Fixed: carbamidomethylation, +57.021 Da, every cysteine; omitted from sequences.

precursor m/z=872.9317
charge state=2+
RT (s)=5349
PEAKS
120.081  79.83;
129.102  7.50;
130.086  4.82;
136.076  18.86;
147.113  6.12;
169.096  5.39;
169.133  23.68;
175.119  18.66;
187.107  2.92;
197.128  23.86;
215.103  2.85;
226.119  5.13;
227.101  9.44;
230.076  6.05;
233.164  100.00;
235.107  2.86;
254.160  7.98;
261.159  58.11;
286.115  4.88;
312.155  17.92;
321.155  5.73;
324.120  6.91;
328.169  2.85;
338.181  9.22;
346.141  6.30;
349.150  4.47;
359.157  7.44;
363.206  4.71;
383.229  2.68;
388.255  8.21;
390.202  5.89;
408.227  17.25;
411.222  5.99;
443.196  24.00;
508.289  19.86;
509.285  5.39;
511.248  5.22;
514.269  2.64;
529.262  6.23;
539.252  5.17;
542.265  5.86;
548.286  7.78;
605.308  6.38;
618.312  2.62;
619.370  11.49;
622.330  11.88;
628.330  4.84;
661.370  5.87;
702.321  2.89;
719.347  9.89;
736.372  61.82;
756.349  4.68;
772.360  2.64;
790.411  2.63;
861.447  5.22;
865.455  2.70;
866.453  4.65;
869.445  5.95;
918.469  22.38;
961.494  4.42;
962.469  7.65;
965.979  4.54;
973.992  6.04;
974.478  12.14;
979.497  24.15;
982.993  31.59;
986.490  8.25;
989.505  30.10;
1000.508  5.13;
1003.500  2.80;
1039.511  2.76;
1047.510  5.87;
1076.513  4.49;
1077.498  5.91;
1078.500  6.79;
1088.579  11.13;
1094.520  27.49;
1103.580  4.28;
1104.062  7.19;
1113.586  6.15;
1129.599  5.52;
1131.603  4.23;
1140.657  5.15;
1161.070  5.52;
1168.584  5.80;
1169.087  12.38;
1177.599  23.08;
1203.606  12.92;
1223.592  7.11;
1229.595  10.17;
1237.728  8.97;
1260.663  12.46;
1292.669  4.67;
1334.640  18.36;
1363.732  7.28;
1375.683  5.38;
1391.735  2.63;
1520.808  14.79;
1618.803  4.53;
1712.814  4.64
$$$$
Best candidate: VDPVMDVAGAELCGALK
How sure: confident
Could also be: -
Mods: only the fixed ones
Theoretical neutral mass: 1743.8535 Da
Mass error: -2.7 ppm
Bond coverage: 13 of 16
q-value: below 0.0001
From protein: Glycerol-3-phosphate dehydrogenase [NAD(+)] (PANT1444_LOCUS14174, A0A7S0EYM2)
Residues: 221-237
Taxon: Phaeocystis antarctica
Neutral mass: 1743.849 Da
Order not fixed by the main ion series: V1-D2, G14-L16
Annotated peaks: 989.505 -> y10; 918.469 -> y9; 1334.640 -> y13; 312.155 -> b3; 1203.606 -> y12; 1088.579 -> y11; 388.255 -> y4; 548.286 -> y5; 129.102 -> y1-H2O; 147.113 -> y1; 411.222 -> b4; 661.370 -> y6; 542.265 -> b5; 861.447 -> y8; 130.086 -> y1-NH3; 756.349 -> b7; 187.107 -> a2; 215.103 -> b2; 383.229 -> a4; 514.269 -> a5; 790.411 -> y7

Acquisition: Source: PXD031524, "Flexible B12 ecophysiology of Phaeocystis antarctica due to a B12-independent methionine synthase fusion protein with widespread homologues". Species: Phaeocystis antarctica. Digest: trypsin. Acquisition instrument: Q Exactive.